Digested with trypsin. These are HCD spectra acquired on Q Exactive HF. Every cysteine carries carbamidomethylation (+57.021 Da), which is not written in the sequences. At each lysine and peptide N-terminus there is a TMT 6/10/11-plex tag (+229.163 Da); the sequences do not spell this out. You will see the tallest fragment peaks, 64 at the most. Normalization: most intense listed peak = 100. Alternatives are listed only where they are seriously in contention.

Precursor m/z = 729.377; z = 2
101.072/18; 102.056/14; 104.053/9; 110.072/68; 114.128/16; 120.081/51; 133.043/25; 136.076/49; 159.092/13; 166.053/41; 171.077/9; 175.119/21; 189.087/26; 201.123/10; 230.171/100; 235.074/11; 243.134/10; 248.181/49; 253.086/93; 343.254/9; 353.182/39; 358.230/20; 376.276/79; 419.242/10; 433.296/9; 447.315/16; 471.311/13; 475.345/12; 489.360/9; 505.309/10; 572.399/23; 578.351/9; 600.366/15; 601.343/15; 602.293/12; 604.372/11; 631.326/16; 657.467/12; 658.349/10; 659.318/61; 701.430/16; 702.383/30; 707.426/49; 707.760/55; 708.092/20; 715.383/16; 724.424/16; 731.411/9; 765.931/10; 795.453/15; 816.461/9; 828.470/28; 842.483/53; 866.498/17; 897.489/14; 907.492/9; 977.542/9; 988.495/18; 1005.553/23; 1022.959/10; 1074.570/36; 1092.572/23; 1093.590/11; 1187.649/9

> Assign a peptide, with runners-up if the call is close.
QIEELYSISM[Oxidation] (0.99)

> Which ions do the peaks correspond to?
y1 +M[Oxidation] at 166.053 | y2 +S at 253.086 | b1 +Q at 358.230 | b2 +I at 471.311 | b3 +E at 600.366 | b5 +EL at 842.483 | b6 +Y at 1005.553 | b7 +S at 1092.572 | y2-CH4SO at 189.087 | y2-H2O at 235.074 | b7-H2O at 1074.570 | b8-H2O at 1187.649 | imm(Q) at 101.072 | imm(E) at 102.056 | imm(M) at 104.053 | imm(Y) at 136.076 | whole tag at 230.171

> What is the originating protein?
Long-chain-fatty-acid--CoA ligase 6 (Acsl6, P33124), residues 688 to 697.